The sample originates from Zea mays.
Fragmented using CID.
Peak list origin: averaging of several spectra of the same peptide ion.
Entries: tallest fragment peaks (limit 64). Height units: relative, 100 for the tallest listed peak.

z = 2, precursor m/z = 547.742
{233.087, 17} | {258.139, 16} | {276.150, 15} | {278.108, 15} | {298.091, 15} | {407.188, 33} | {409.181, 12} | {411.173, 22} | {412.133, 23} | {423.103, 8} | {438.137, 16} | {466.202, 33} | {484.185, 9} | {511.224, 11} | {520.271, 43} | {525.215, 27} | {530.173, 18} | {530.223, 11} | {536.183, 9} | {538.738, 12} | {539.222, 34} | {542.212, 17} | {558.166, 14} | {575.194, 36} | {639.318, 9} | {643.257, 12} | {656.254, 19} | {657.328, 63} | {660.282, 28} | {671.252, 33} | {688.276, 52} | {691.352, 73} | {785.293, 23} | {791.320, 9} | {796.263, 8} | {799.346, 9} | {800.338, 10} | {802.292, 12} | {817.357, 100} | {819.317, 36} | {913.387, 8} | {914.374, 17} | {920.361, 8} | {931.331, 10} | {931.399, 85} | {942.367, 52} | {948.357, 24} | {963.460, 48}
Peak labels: y6 817.357 | y7 931.399 | y5 657.328 | b5 688.276 | y4 520.271 | b4 575.194 | b6 819.317 | parent-NH3^2+ 539.222 | y7^2+ 466.202 | b5-NH3 671.252 | y3 407.188 | a5 660.282 | internal-NC[+57.0215]HL 525.215 | b7 948.357 | internal-NC[+57.0215]H 412.133 | internal-C[+57.0215]HL 411.173 | y7-NH3 914.374 | internal-C[+57.0215]HLM 542.212 | y2-H2O 258.139 | b3 438.137 | y2 276.150 | internal-C[+57.0215]H 298.091 | b2 278.108 | b4-NH3 558.166 | b6-NH3 802.292 | y6^2+ 409.181 | internal-HLME 511.224 | b7-NH3 931.331 | y6-NH3 800.338 | a6 791.320 | y6-H2O 799.346 | y5-H2O 639.318 | a7 920.361 | y7-H2O 913.387
Peptide: YNC[+57.0215]HLMEK
Conf.: confident, 99%
Mods: carbamidomethylation on C3 | Monoisotopic mass: 1093.4685 Da | Matched intensity: 74%